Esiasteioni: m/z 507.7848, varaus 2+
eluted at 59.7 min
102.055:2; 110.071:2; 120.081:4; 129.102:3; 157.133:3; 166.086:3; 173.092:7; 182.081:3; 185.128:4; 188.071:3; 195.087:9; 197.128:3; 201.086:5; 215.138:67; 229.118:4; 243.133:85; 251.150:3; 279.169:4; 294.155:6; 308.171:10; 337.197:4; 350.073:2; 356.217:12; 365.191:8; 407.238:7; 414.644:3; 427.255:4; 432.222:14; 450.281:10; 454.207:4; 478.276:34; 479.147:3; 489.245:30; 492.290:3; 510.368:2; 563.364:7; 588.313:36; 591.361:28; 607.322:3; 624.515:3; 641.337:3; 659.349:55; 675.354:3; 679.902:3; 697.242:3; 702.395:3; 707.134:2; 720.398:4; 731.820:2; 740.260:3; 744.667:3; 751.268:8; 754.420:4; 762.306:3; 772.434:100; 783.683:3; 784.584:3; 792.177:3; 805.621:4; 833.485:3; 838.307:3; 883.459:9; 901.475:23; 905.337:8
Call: LELAVGHLY
Probability correct: 99%
Monoisotopic mass: 1013.5546 Da; Error: +0.5 ppm; Cleavages seen: 8 of 8; Neutral mass: 1013.555 Da
Annotation:
102.06  Imm-E
110.07  Imm-H
157.13  int LA-CO
182.08  y1
185.13  int LA
195.09  int GH
215.14  a2
243.13  b2
251.15  int HL
294.16  int VGH
308.17  int GHL
356.22  b3
365.19  int AVGH
407.24  int VGHL
427.26  b4
432.22  y3
489.25  y4
588.31  y5
659.35  y6
702.40  b7-H2O
720.40  b7
772.43  y7
833.49  b8
883.46  y8-H2O
901.48  y8

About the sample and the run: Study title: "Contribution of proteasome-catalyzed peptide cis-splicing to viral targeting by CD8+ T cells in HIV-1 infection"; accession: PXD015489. The sample analysed here came from Homo sapiens. The study asks whether proteasome-catalyzed peptide cis-splicing generates HLA class I-bound HIV-1 epitopes on infected cells. HLA-I peptides were immunoprecipitated from HIV-1-infected and uninfected human cell lines (C8166 T cells and CD4.221 single HLA allele transfectants) and sequenced de novo by LC-MS/MS to find spliced viral peptides. Digestion: none; peptides measured without protease treatment. Spectra were acquired on Orbitrap Fusion Lumos.